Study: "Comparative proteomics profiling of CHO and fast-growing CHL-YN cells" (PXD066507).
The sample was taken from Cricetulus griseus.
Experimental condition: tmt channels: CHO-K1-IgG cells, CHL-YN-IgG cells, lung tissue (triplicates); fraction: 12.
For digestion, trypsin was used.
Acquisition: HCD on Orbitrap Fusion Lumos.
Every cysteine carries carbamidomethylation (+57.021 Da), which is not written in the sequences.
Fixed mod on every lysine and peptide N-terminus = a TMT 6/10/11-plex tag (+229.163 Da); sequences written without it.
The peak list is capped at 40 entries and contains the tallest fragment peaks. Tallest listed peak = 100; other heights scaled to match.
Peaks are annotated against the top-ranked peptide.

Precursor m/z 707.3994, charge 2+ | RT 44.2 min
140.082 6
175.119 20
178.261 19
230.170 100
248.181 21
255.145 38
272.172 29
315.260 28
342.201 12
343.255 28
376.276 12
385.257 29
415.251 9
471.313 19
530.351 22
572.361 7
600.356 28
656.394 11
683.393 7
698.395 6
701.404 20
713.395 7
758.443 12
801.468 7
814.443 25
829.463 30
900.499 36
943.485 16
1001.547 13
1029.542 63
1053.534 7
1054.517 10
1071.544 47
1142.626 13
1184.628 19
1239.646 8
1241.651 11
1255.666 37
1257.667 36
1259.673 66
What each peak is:
m/z 175.119: y1 +R
m/z 272.172: y2 +P
m/z 385.257: y3 +L
m/z 713.395: y6 +QAE
m/z 814.443: y7 +T
m/z 943.485: y8 +E
m/z 1071.544: y9 +Q
m/z 343.255: b1 +I
m/z 471.313: b2 +Q
m/z 600.356: b3 +E
m/z 701.404: b4 +T
m/z 829.463: b5 +Q
m/z 900.499: b6 +A
m/z 1029.542: b7 +E
m/z 1142.626: b8 +L
m/z 255.145: y2-NH3
m/z 1053.534: y9-H2O
m/z 1054.517: y9-NH3
m/z 683.393: b4-H2O
m/z 315.260: a1
m/z 572.361: a3
m/z 801.468: a5
m/z 1001.547: a7
m/z 698.395: p-H2O++
m/z 230.170: tag ion
Suggested sequence: IQETQAELPR
Reliability: near certain
Modified residues: only the fixed ones
Formula: C58[13C]4H105N16[15N]O20
Explained intensity: 68%
Backbone bonds with an ion: 9 of 9
Observed mass: 1412.784 Da
Residues the ladder does not order: none